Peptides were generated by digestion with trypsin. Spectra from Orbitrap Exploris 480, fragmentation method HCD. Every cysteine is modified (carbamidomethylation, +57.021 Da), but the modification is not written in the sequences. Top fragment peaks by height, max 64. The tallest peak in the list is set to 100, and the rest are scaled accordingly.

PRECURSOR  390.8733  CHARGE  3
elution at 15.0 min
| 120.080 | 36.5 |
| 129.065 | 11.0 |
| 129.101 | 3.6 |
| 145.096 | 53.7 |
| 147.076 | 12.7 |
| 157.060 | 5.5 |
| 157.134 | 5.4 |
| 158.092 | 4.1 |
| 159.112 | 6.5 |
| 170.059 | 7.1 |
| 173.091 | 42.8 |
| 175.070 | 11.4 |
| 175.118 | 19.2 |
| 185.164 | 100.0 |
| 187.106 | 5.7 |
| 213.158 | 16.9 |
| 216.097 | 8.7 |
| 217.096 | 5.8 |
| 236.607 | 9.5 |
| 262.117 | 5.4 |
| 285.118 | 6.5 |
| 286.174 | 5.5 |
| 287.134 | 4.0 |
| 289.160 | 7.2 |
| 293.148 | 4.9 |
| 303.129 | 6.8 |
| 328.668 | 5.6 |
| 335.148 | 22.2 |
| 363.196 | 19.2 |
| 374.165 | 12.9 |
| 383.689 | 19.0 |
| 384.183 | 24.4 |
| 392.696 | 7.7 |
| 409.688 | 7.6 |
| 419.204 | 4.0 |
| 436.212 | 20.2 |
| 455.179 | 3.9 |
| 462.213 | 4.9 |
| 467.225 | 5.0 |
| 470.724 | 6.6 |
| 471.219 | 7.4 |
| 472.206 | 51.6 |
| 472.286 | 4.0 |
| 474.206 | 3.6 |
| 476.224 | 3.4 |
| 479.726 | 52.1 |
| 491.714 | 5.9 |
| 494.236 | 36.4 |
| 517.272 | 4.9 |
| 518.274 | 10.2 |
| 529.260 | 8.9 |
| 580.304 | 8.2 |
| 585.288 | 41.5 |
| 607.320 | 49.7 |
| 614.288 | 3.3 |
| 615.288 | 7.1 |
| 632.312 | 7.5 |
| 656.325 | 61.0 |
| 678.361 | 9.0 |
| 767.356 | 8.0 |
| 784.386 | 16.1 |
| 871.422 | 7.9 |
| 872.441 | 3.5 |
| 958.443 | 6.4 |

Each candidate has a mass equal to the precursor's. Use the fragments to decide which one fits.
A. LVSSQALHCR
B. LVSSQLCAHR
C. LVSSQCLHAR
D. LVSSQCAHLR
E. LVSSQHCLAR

A, LVSSQALHCR.

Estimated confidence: near certain
Annotated peaks: 185.16 a2, 656.33 y5, 479.73 y8^2, 472.21 y3, 585.29 y4, 384.18 y6-NH3^2, 335.15 y2, 436.21 y7^2, 175.12 y1, 213.16 b2, 784.39 y6, 374.17 internal SSQA, 147.08 internal SS-CO, 175.07 internal SS, 236.61 y3^2, 529.26 y9^2, 216.10 internal SQ, 767.36 y6-NH3, 871.42 y7, 392.70 y6^2, 471.22 y8-NH3^2, 303.13 internal SSQ, 470.72 y8-H2O^2, 285.12 internal SSQ-H2O, 159.11 internal VS-CO, 958.44 y8, 187.11 internal VS, 328.67 y5^2, 157.06 internal SS-H2O, 293.15 y4^2, 158.09 y1-NH3, 287.13 internal SQA, 455.18 y3-NH3